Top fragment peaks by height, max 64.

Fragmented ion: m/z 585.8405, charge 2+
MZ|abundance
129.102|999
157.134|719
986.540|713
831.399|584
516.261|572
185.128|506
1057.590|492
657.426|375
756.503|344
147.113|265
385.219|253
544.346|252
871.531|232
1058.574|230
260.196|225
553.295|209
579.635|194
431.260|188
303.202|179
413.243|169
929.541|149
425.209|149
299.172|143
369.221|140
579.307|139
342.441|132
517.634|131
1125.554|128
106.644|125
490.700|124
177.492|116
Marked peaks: y1 (147.113), y3 (303.202), y4 (431.260), y5 (544.346), y6 (657.426), y7 (756.503), y8 (871.531), y9 (986.540), y10 (1057.590), b2 (185.128), y1-H2O (129.102), a2 (157.134), LQG internal (299.172)
Suggested sequence: LADDVLLQGVK (0.99)
Chemical formula: C52H91N13O17; Error: +0.7 ppm; Explained intensity: 59%; Bond coverage: 9 of 10; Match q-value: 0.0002; Source protein: Cell division protein FtsZ (ftsZ, A0A2A5T9U2); Neutral mass: 1169.666 Da; Order taken from the database: G9-V10

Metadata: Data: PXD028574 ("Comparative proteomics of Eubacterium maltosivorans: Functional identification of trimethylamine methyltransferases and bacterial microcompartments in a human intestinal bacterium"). The material is from Eubacterium maltosivorans. Conditions of this sample: material: cells; medium: basal medium with 2.5 g/L peptone and 2.5 g/L yeast extract; time: late exponential phase. The proteins were cleaved with trypsin. Setup: Orbitrap Exploris 480, HCD.